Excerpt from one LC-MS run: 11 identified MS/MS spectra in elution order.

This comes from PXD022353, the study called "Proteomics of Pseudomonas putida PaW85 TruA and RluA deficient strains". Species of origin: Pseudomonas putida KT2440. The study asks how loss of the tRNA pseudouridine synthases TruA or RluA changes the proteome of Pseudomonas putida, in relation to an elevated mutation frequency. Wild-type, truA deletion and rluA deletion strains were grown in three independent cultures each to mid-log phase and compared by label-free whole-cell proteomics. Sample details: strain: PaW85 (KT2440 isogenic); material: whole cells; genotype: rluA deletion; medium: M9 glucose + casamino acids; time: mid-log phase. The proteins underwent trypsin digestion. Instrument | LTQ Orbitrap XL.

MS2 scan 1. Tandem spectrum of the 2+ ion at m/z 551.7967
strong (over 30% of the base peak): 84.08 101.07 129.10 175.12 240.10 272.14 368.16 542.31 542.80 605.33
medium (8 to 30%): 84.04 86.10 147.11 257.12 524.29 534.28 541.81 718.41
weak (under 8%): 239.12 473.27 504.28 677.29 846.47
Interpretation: QQQITTQQK (near certain)
Mods: none; Mass error: +0.9 ppm; Protein match: Flagellar hook-associated protein 2 (fliD, Q88ES7)
Identified fragments: immonium Q-17 (84.04), immonium K-17 (84.08), immonium L/I (86.10), a1 (101.07), y1-18 (129.10), y1 (147.11), b2-18 (239.12), b2-17 (240.10), b2 (257.12), b3-17 (368.16), y4 (504.28), prec-18(2+) (542.80), y5 (605.33), y6 (718.41), y7 (846.47)

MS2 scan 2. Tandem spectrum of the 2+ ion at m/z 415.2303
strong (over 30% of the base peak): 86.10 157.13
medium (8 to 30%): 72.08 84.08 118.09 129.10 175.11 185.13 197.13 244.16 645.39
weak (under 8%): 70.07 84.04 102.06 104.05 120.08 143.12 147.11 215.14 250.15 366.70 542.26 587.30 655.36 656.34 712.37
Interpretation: QRQELGV (very likely)
Mods: none; Mass error: +0.8 ppm
Identified fragments: immonium V (72.08), immonium E-18 (84.04), immonium L/I (86.10), immonium E (102.06), y1 (118.09), b4 (542.26), b5 (655.36), b6 (712.37)

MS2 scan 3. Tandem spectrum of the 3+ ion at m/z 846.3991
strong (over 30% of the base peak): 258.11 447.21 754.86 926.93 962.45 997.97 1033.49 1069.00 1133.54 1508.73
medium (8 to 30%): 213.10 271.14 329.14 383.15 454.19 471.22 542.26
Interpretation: AAQEAAAASQEPALEAADEHKPHHG via the M+1 peak (very likely)
Mods: none
Identified fragments: y2 (213.10), internal QE (258.11), b3 (271.14), internal AQE (329.14), b4-17 (383.15), y4 (447.21), b5-17 (454.19), b5 (471.22), b6 (542.26), y14(2+) (754.86), y17(2+) (926.93), y18(2+) (962.45), y19(2+) (997.97), y20(2+) (1033.49), y21(2+) (1069.00), y22(2+) (1133.54), y14 (1508.73)

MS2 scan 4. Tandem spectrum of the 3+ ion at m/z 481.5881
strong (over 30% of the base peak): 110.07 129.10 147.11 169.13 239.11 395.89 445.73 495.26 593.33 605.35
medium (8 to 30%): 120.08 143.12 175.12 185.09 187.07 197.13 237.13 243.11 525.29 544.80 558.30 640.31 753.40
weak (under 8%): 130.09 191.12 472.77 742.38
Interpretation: EGAPVVHIDHGVGR (near certain)
Mods: none; Mass error: -0.1 ppm; Protein match: Transcription-repair-coupling factor (mfd, Q88KZ1)
Identified fragments: immonium H (110.07), internal PV-28 (169.13), y1 (175.12), b2 (187.07), internal PV (197.13), internal VH (237.13), y11(3+) (395.89), y8(2+) (445.73), y9(2+) (495.26), y5 (525.29), y10(2+) (544.80), y11(2+) (593.33), y6 (640.31), y7 (753.40)

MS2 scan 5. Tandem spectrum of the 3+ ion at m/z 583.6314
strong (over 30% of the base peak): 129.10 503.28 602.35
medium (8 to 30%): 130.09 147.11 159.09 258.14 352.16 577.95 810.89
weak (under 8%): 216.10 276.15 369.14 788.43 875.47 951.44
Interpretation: KNTEKEGSSWVGGIEK (very likely)
Mods: none; Mass error: -1.0 ppm; Protein match: Polyhydroxyalkanoate granule-associated protein GA2 (PP_5007, Q88D21)
Identified fragments: y1-18 (129.10), y1-17 (130.09), y1 (147.11), immonium W (159.09), internal NT (216.10), y2-18 (258.14), y2 (276.15), y5 (503.28), prec-17(3+) (577.95), y6 (602.35), y7 (788.43), y15(2+) (810.89), y8 (875.47)

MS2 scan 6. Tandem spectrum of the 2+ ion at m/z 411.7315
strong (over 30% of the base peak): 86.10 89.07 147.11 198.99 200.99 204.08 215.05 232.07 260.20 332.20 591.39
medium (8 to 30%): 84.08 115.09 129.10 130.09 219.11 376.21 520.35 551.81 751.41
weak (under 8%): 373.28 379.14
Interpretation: AC(+57.02)AFLLK (near certain)
Mods: carbamidomethylation on C2; Mass error: +1.8 ppm; Protein match: Acetyltransferase component of pyruvate dehydrogenase complex (aceF, Q88QZ6)
Identified fragments: immonium K-17 (84.08), immonium L/I (86.10), y1-18 (129.10), y1-17 (130.09), y1 (147.11), a2 (204.08), internal AF (219.11), b2 (232.07), y2 (260.20), internal AFL (332.20), y3 (373.28), y6(2+) (376.21), internal C(+57.02)AF (379.14), y4 (520.35), y5 (591.39), y6 (751.41)

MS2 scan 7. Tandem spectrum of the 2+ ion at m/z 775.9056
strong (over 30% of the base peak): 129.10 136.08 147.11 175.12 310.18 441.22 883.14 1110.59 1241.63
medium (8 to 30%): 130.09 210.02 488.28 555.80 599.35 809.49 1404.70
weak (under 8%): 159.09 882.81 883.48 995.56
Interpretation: LRELSPLWDMYK (near certain)
Mods: none; Mass error: +0.2 ppm; Protein match: Cysteine desulfurase IscS (iscS, Q88PK8)
Identified fragments: y1-18 (129.10), y1-17 (130.09), immonium Y (136.08), y1 (147.11), immonium W (159.09), y2 (310.18), y3 (441.22), b9(2+) (555.80), b5 (599.35), b7 (809.49), b8 (995.56), b9 (1110.59), b10 (1241.63), b11 (1404.70)

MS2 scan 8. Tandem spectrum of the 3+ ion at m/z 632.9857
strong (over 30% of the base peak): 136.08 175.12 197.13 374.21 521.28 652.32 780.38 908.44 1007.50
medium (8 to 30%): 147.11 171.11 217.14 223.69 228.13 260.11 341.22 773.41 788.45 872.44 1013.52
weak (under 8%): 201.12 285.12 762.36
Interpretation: LGTPVYMQVQQMFAQR (near certain)
Mods: none; Mass error: -1.8 ppm; Protein match: DUF2059 domain-containing protein (PP_1756, Q88M19)
Identified fragments: immonium Y (136.08), b2 (171.11), y1 (175.12), internal PV (197.13), internal QV (228.13), internal MQ (260.11), y3 (374.21), y4 (521.28), y5 (652.32), y6 (780.38), b8-18 (872.44), y7 (908.44), y8 (1007.50)

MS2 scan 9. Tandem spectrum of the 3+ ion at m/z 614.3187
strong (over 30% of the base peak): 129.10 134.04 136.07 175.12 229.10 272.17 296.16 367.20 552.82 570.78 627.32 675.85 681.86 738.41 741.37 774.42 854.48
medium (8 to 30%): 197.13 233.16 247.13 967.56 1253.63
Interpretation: FIDWLRGDHLPMILD (very likely)
Mods: none; Mass error: +0.1 ppm; Protein match: Transcriptional regulator, LuxR family (PP_3717, Q88GK4)
Identified fragments: y1 (134.04), a2 (233.16), y2 (247.13), b9(2+) (570.78), b10(2+) (627.32), b11(2+) (675.85), b12(2+) (741.37), b10 (1253.63)

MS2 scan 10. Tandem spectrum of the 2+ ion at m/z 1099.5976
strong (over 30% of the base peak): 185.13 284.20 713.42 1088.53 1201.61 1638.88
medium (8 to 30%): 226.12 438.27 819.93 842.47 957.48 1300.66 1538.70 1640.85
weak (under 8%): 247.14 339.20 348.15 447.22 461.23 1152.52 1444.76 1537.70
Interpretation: ALVFEPQLVLMDEPLGALDK (very likely)
Mods: none; Mass error: +4.6 ppm; Protein match: Spermidine/putrescine import ATP-binding protein PotA (potA, Q88QS7)
Identified fragments: b2 (185.13), internal PQ (226.12), internal VF (247.14), b3 (284.20), internal PQL (339.20), internal PQLV (438.27), y7 (713.42), y15(2+) (819.93), y8 (842.47), y9 (957.48), y10 (1088.53), y11 (1201.61), y12 (1300.66), y15 (1638.88)

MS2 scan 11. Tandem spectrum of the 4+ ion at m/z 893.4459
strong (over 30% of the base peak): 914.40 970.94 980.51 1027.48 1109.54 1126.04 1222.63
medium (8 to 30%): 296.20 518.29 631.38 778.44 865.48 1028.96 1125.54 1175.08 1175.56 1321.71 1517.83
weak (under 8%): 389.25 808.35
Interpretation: SKEEANDYRYFPDPDLLPVVIEDSFLETIR (very likely)
Mods: none; Mass error: -0.6 ppm; Protein match: Aspartyl/glutamyl-tRNA(Asn/Gln) amidotransferase subunit B (gatB, Q88PC0)
Identified fragments: internal PVV (296.20), y3 (389.25), y4 (518.29), y5 (631.38), b13(2+) (808.35), y7 (865.48), b15(2+) (914.40), b16(2+) (970.94), y8 (980.51), b17(2+) (1027.48), y9 (1109.54), b19(2+) (1125.54), b19(2+)+i (1126.04), b20(2+) (1175.08), y10 (1222.63), y13 (1517.83)